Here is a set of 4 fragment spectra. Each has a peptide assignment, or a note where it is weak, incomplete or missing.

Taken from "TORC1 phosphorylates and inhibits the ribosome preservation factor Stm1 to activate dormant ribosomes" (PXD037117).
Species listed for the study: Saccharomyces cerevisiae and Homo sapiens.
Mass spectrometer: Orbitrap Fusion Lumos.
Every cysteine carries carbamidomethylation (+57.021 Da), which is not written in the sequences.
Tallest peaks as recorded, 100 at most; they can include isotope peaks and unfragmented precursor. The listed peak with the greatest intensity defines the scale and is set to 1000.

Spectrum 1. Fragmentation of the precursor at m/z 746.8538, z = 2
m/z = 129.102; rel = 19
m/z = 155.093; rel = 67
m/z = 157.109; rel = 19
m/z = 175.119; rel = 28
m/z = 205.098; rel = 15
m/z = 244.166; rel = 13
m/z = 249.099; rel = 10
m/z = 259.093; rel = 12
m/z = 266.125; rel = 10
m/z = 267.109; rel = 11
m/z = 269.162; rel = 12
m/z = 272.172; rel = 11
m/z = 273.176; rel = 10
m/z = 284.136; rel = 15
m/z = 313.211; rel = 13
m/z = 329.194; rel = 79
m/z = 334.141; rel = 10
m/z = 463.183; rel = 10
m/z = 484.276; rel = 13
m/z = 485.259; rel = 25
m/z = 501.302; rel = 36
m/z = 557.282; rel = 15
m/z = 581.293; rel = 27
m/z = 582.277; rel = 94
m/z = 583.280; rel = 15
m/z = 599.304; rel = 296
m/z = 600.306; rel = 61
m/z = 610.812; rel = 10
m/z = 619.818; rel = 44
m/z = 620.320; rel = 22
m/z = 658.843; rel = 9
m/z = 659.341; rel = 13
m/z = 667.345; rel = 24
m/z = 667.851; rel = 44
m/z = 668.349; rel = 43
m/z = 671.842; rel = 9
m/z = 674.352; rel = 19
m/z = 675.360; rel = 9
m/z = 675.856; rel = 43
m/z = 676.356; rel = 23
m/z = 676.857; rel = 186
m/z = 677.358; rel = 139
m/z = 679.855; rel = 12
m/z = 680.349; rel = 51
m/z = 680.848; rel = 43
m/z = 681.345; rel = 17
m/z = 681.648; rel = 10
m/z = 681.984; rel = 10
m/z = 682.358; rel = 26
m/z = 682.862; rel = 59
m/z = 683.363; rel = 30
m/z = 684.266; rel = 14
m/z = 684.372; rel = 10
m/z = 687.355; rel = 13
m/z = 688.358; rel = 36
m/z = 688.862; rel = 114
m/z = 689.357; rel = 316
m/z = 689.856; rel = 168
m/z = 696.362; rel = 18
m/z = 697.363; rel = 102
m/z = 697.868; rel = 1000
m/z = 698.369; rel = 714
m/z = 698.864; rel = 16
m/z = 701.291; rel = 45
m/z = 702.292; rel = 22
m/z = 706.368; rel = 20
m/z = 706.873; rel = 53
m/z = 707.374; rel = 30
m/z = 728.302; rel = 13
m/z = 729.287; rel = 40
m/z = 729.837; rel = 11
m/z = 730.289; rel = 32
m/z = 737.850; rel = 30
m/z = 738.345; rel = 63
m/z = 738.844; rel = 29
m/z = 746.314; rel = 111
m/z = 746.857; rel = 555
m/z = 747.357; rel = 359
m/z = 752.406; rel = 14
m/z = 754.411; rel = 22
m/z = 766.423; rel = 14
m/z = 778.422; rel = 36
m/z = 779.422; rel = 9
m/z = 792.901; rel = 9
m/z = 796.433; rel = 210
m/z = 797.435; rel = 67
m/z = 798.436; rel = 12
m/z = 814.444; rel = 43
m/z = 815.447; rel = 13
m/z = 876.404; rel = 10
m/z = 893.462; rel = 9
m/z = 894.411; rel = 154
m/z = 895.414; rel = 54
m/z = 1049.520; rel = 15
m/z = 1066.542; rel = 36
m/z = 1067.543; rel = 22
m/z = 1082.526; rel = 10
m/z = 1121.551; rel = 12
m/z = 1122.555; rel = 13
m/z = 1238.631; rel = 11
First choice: RRGNDPLTSS(+79.97)PGR
Confidence: 0.75
Runners-up: RRGNDPLTS(+79.97)SPGR (prob. 0.15)
Fragment ions, assuming the first:
- 175.119: y1+
- 329.194: y3+
- 894.411: y8+
- 313.211: b2+
- 484.276: b4+
- 599.304: b5+
- 696.362: b6+
- 157.109: y1-H2O+
- 796.433: y8-H3PO4+
- 876.404: y8-H2O+
- 1082.526: y11-H3PO4+
- 1238.631: y12-H3PO4+
- 619.818: y12-H3PO4++
- 581.293: b5-H2O+
- 582.277: b5-NH3+
- 893.462: b8-NH3+
- 1066.542: b10-H3PO4+
- 610.812: b12-H3PO4++
- 697.868: prec-H3PO4++
- 737.850: prec-H2O++
- 738.345: prec-NH3++
- 746.857: prec++
- 583.280: b5-NH3+ isotope
- 600.306: b5+ isotope
- 620.320: y12-H3PO4++ isotope
- 698.369: prec-H3PO4++ isotope
- 698.864: prec-H3PO4++ 2nd isotope
- 738.844: prec-NH3++ isotope
- 747.357: prec++ isotope
- 797.435: y8-H3PO4+ isotope
- 798.436: y8-H3PO4+ 2nd isotope
- 895.414: y8+ isotope
- 1067.543: b10-H3PO4+ isotope

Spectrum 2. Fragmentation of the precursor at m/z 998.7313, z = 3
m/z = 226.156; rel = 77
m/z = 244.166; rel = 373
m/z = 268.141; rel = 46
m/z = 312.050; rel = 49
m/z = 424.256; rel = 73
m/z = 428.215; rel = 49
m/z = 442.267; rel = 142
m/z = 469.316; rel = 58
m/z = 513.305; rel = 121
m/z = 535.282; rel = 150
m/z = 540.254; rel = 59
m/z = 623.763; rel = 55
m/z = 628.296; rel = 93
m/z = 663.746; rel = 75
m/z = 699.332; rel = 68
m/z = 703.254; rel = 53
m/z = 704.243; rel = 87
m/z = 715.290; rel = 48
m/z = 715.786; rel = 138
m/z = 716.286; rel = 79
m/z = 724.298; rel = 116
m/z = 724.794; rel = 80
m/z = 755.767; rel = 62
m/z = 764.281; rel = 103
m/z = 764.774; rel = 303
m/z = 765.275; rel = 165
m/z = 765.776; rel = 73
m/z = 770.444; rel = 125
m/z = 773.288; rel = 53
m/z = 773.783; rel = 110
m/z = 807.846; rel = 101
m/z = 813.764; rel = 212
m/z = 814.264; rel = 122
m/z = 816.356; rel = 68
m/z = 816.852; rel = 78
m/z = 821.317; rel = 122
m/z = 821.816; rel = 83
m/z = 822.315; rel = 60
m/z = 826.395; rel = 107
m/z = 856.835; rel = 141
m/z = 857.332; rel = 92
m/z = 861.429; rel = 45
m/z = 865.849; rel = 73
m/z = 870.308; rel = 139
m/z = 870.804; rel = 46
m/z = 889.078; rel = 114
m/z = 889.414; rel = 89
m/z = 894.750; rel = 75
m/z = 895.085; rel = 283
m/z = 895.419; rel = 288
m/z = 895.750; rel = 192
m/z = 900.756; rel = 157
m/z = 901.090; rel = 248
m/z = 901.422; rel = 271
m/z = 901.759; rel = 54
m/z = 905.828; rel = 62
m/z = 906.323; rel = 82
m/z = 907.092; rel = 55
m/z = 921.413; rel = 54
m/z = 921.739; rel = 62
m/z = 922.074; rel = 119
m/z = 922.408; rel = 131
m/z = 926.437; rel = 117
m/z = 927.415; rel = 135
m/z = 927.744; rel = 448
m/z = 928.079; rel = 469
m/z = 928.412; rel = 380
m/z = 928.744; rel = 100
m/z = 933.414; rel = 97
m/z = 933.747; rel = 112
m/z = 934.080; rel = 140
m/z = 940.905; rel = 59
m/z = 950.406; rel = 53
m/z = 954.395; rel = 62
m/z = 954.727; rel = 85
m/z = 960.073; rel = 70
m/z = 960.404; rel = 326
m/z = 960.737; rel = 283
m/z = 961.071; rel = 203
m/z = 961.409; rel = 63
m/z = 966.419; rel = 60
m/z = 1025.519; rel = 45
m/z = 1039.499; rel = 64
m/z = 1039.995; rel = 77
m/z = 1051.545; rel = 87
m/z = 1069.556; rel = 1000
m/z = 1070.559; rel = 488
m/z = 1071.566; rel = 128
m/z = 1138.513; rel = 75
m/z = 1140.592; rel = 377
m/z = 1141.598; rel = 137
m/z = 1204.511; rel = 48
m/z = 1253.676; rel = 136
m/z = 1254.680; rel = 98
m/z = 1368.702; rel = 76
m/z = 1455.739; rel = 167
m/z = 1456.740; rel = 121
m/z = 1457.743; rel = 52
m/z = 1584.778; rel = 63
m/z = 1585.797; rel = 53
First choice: QRGS(+79.97)ET(+79.97)GS(+79.97)ETHESDLAPSDKEAPTPK
Confidence: 0.65
Runners-up: QRGS(+79.97)ET(+79.97)GSET(+79.97)HESDLAPSDKEAPTPK (prob. 0.20); QRGS(+79.97)ETGS(+79.97)ET(+79.97)HESDLAPSDKEAPTPK (prob. 0.10)
Fragment ions, assuming the first:
- 244.166: y2+
- 442.267: y4+
- 513.305: y5+
- 770.444: y7+
- 1069.556: y10+
- 535.282: y10++
- 1140.592: y11+
- 1253.676: y12+
- 1368.702: y13+
- 1455.739: y14+
- 1584.778: y15+
- 861.429: y16++
- 226.156: y2-H2O+
- 424.256: y4-H2O+
- 1051.545: y10-H2O+
- 1039.499: y20-H3PO4++
- 268.141: b2-NH3+
- 540.254: b5-H3PO4+
- 428.215: PSDK internal
- 628.296: PSDKEA internal
- 1039.995: y20-H3PO4++ isotope
- 1070.559: y10+ isotope
- 1071.566: y10+ 2nd isotope
- 1141.598: y11+ isotope
- 1254.680: y12+ isotope
- 1456.740: y14+ isotope
- 1457.743: y14+ 2nd isotope
- 1585.797: y15+ isotope

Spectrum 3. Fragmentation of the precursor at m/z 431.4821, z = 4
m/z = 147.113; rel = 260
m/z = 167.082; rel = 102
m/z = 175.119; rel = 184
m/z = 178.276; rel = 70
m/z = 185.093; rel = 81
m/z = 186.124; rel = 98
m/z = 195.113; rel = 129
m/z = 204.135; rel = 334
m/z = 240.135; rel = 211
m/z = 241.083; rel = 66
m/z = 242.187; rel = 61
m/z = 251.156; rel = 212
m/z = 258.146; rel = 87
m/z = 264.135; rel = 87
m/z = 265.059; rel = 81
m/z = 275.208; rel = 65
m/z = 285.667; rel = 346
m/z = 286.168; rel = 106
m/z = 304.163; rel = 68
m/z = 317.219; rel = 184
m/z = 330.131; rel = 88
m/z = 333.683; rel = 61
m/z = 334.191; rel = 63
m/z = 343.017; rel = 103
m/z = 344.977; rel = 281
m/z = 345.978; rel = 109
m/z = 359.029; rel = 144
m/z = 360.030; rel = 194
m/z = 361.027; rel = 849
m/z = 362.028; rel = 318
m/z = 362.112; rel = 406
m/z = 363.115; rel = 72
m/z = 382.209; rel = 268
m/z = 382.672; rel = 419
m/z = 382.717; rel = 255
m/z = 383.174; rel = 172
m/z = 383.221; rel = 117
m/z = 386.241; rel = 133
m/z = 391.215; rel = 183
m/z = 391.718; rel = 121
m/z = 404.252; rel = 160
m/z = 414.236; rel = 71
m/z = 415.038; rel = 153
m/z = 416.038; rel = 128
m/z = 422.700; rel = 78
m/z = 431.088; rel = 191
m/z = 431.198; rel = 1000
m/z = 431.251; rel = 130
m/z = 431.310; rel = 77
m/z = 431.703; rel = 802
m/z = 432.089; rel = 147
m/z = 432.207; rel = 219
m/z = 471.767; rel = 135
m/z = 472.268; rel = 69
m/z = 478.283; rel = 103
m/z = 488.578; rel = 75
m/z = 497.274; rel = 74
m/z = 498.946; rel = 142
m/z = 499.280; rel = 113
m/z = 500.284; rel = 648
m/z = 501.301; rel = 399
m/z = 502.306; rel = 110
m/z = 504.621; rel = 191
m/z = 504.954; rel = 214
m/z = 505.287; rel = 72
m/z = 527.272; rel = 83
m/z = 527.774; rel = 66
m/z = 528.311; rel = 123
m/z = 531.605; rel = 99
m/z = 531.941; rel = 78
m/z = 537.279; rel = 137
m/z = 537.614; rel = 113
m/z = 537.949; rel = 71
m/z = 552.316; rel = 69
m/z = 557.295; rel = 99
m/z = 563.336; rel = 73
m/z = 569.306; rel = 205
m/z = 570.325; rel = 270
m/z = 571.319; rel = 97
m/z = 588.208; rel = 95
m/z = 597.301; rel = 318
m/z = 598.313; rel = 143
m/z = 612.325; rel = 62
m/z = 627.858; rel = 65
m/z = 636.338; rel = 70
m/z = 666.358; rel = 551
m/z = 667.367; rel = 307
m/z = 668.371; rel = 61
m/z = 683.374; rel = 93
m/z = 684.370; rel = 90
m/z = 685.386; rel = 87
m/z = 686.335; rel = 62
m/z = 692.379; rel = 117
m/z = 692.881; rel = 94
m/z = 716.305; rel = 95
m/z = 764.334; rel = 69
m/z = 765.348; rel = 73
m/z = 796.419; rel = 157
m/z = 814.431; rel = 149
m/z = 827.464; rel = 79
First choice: IKEEAVKEKS(+79.97)PSLGK
Confidence: 0.99
Runners-up: none
Chemical formula: C72H128N19O27P | Matched intensity: 26%
Fragment ions:
- 147.113: y1+
- 204.135: y2+
- 317.219: y3+
- 404.252: y4+
- 501.301: y5+
- 251.156: y5++
- 527.272: y9++
- 612.325: y11++
- 537.279: y14+++
- 242.187: b2+
- 528.311: b9++
- 186.124: y2-H2O+
- 386.241: y4-H2O+
- 570.325: y6-H3PO4+
- 285.667: y6-H3PO4++
- 827.464: y8-H3PO4+
- 414.236: y8-H3PO4++
- 478.283: y9-H3PO4++
- 563.336: y11-H3PO4++
- 627.858: y12-H3PO4++
- 692.379: y13-H3PO4++
- 240.135: SLG-H2O internal
- 258.146: SLG internal
- 330.131: EEA internal
- 286.168: y6-H3PO4++ isotope
- 502.306: y5+ isotope
- 527.774: y9++ isotope
- 537.614: y14+++ isotope
- 537.949: y14+++ 2nd isotope
- 571.319: y6-H3PO4+ isotope
- 692.881: y13-H3PO4++ isotope

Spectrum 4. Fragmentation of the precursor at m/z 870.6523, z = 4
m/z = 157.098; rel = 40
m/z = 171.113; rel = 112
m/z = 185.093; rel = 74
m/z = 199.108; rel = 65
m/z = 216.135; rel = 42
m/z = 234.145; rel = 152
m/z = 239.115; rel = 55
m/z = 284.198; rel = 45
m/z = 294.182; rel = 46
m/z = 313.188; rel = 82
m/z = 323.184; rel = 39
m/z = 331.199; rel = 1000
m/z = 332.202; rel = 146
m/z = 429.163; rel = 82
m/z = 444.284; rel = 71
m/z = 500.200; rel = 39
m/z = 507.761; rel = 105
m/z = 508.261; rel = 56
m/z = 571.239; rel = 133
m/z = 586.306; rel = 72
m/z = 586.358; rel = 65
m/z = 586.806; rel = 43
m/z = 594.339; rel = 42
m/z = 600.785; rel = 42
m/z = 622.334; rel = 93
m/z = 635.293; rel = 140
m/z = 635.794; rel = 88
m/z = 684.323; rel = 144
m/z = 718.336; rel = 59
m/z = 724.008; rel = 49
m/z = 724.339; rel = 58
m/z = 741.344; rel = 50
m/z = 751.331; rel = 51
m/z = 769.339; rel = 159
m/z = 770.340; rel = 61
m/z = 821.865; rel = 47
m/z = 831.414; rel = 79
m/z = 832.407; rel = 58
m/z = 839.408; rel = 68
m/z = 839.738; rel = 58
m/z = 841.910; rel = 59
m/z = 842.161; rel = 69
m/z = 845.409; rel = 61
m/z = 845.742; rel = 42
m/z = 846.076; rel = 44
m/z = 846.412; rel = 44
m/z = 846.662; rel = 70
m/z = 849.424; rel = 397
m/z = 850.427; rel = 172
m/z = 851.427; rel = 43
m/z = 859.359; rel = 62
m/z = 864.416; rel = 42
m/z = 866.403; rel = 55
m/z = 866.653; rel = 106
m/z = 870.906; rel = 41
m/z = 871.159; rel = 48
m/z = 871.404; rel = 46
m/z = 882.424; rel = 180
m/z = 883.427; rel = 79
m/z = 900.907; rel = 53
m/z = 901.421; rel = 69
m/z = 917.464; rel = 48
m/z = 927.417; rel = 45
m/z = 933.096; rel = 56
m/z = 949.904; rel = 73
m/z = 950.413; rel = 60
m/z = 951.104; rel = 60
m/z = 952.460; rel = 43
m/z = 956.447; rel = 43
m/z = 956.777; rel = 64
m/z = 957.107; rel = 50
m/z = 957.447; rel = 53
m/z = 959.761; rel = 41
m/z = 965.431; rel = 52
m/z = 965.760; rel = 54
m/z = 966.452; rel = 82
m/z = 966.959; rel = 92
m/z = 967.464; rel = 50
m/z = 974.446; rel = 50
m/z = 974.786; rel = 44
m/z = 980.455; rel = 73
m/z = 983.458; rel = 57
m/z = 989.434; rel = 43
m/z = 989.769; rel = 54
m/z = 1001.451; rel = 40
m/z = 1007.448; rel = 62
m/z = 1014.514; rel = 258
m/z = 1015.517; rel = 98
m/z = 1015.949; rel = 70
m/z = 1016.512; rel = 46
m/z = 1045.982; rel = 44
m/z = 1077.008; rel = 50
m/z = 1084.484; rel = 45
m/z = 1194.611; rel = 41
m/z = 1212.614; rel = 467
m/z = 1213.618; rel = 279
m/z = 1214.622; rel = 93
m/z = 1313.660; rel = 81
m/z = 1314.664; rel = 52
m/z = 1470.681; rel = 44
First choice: GLLSNHTGS(+79.97)PRS(+79.97)PSTTYLHTPTPSEDAAIPSK
Confidence: 0.90
Runners-up: none
Chemical formula: C143H229N41O56P2 | Matched intensity: 61%
Fragment ions:
- 234.145: y2+
- 331.199: y3+
- 444.284: y4+
- 586.358: y6+
- 917.464: y9+
- 1014.514: y10+
- 507.761: y10++
- 1212.614: y12+
- 1313.660: y13+
- 171.113: b2+
- 284.198: b3+
- 622.334: b6+
- 600.785: b11++
- 216.135: y2-H2O+
- 313.188: y3-H2O+
- 157.098: y3-H2O++
- 1194.611: y12-H2O+
- 849.424: b9-H3PO4+
- 635.293: b12-H3PO4++
- 949.904: b17-H2O++
- 966.452: b18-H3PO4++
- 594.339: a6+
- 866.403: prec-NH3++++
- 185.093: PS internal
- 199.108: TP internal
- 239.115: HT internal
- 429.163: PSED internal
- 500.200: PSEDA internal
- 571.239: PSEDAA internal
- 332.202: y3+ isotope
- 508.261: y10++ isotope
- 635.794: b12-H3PO4++ isotope
- 850.427: b9-H3PO4+ isotope
- 851.427: b9-H3PO4+ 2nd isotope
- 866.653: prec-NH3++++ isotope
- 950.413: b17-H2O++ isotope
- 966.959: b18-H3PO4++ isotope
- 967.464: b18-H3PO4++ 2nd isotope
- 1015.517: y10+ isotope
- 1016.512: y10+ 2nd isotope
- 1213.618: y12+ isotope
- 1214.622: y12+ 2nd isotope
- 1314.664: y13+ isotope